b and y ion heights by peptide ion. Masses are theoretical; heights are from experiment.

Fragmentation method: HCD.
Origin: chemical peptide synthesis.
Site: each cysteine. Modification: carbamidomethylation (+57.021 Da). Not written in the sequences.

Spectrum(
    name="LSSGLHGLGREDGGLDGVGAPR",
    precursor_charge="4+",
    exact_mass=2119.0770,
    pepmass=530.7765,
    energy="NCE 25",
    mz=[136.589,175.119,200.619,201.123,250.153,272.172,278.664,298.164,336.177,343.209,345.177,400.230,446.225,458.261,483.920,499.299,509.262,522.262,541.269,554.948,556.320,574.292,595.320,611.650,611.812,640.323,640.661,649.329,652.341,668.834,669.672,671.347,678.337,725.376,763.390,782.889,811.400,831.919,860.934,889.445,898.474],
    intensity=[2,1,2,10,4,10,2,1,1,5,1,100,1,1,1,4,1,10,9,3,6,1,1,3,1,1,33,1,1,10,56,4,1,9,3,10,62,1,3,1,1],
    ann=["y2++","y1+","y4++","b2+","y5++","y2+","y6++","b6++","y7++","y3+","b4+","y4+","b14+++","b5+","b15+++","y5+","y16+++","b16+++","b17+++","y17+++","y6+","b18+++","b6+","y19+++","b12++","b13++","y20+++","b21+++","b7+","b14++","y21+++","y7+","y14++","b15++","y16++","b16++","b17++","y17++","b18++","b19++","y10+"]
)

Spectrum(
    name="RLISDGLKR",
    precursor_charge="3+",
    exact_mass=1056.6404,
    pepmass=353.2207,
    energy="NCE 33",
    mz=[152.111,175.119,208.653,237.163,270.192,294.677,303.214,338.193,383.277,416.298,470.309,473.319,585.336,588.346,642.357,675.378],
    intensity=[2,100,16,45,83,5,100,3,45,18,22,68,46,26,21,23],
    ann=["y2++","y1+","y3++","y4++","b2+","y5++","y2+","y6++","b3+","y3+","b4+","y4+","b5+","y5+","b6+","y6+"]
)

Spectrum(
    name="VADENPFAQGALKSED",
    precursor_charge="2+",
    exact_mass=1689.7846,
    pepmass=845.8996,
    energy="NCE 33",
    mz=[134.045,171.113,263.087,286.140,350.119,415.182,424.211,478.214,529.225,581.791,591.298,626.278,638.812,662.336,719.357,773.346,779.381,844.384,847.416,918.453,972.442,1065.521,1100.501,1162.574,1213.585,1276.617,1405.659,1520.686,1591.724],
    intensity=[5,47,5,71,11,27,4,91,31,25,37,7,2,14,59,5,1,6,16,41,5,18,5,100,2,15,4,7,2],
    ann=["y1+","b2+","y2+","b3+","y3+","b4+","y8++","y4+","b5+","y11++","y5+","b6+","y12++","y6+","y7+","b7+","b15++","b8+","y8+","y9+","b9+","y10+","b11+","y11+","b12+","y12+","y13+","y14+","y15+"]
)

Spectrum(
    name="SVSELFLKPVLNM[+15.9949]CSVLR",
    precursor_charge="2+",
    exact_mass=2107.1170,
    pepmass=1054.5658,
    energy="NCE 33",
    mz=[175.119,187.108,274.140,403.182,516.266,602.812,663.335,666.860,796.936,1008.497,1204.618,1332.713,1445.797],
    intensity=[13,11,3,21,22,4,12,11,5,4,100,20,10],
    ann=["y1+","b2+","b3+","b4+","b5+","y10++","b6+","y11++","y13++","y8+","y10+","y11+","y12+"]
)

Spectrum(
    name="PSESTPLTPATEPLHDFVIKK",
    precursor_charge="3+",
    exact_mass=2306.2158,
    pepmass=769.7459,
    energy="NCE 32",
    mz=[147.113,185.092,275.208,314.135,388.292,401.167,443.761,502.214,548.829,634.429,712.351,747.919,749.456,798.443,813.399,886.515,903.512,960.473,1096.651,1225.694,1326.742,1494.832,1595.879],
    intensity=[39,61,44,58,15,28,14,35,35,18,17,100,16,30,28,26,60,10,75,17,16,88,12],
    ann=["y1+","b2+","y2+","b3+","y3+","b4+","y7++","b5+","y9++","y5+","b7+","y13++","y6+","y14++","b8+","y7+","y16++","b18++","y9+","y10+","y11+","y13+","y14+"]
)

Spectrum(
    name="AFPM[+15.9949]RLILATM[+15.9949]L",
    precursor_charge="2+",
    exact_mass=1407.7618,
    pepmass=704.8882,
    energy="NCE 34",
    mz=[132.102,219.113,279.137,366.697,380.185,423.239,451.222,479.781,515.299,595.835,619.302,639.341,732.386,845.470,958.554,1029.591,1130.639,1190.664],
    intensity=[11,28,100,2,56,11,12,8,3,9,8,2,13,33,33,35,15,20],
    ann=["y1+","b2+","y2+","b6++","y3+","b7++","y4+","b8++","b9++","y10++","b5+","b11++","b6+","b7+","b8+","b9+","b10+","y10+"]
)

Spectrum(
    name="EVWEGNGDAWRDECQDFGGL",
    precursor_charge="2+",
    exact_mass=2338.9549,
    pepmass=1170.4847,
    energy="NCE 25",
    mz=[189.123,229.118,246.145,393.213,415.198,508.240,544.240,601.262,636.299,715.305,796.329,887.353,898.868,925.372,958.390,963.390,974.382,1047.916,1056.429,1076.427,1104.937,1144.469,1196.500,1300.571,1382.579,1415.597,1453.616,1544.640,1625.665,1704.671,1796.729],
    intensity=[5,11,12,40,25,26,23,5,21,10,29,9,4,6,10,17,56,60,100,29,23,11,37,14,21,10,17,11,13,4,4],
    ann=["y2+","b2+","y3+","y4+","b3+","y5+","b4+","b5+","y6+","b6+","y7+","b8+","y16++","y8+","b9+","y17++","b16++","b17++","y18++","b18++","b19++","b10+","y10+","b11+","y11+","b12+","y12+","b13+","y14+","b14+","y16+"]
)